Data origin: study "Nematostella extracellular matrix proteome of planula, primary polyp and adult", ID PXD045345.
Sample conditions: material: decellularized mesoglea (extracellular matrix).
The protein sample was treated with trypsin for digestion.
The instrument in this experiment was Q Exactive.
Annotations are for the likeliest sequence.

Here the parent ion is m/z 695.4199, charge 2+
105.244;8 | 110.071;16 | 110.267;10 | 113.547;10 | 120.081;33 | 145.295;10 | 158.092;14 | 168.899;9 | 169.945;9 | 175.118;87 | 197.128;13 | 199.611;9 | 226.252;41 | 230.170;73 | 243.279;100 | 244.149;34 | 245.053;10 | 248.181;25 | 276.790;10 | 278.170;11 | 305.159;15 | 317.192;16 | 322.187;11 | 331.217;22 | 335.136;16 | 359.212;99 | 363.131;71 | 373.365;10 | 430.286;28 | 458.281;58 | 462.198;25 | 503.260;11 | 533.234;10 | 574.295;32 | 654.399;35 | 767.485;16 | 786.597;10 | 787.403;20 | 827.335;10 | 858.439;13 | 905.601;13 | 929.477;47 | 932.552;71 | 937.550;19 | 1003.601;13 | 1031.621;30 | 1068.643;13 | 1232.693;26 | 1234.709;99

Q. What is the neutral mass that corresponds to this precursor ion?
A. Computed: 1388.825 Da. Method: (m/z − 1.00728) × 2.

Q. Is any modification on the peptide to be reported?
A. Yes, as follows: a TMT 6/10/11-plex tag on the N-terminus.

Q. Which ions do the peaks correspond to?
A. immonium F at 120.081 | y1-NH3 at 158.092 | y1 at 175.118 | intact tag at 230.170 | y2-NH3 at 305.159 | y2 at 322.187 | a1 at 331.217 | b1 at 359.212 | a2 at 430.286 | b2 at 458.281 | b4 at 654.399 | b5 at 767.485 | y8 at 932.552 | b7-H2O at 937.550 | y9 at 1031.621 | b8 at 1068.643

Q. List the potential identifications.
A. [+229.1629]-EVPVLSTLFR (0.99)

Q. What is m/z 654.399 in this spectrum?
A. m/z: 654.399 | Ion: b4 | Description: the first 4 residues (EVPV), charge 1+

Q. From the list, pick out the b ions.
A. b1, b2, b4, b5 and b8.

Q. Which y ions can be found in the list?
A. y1, y2, y8 and y9.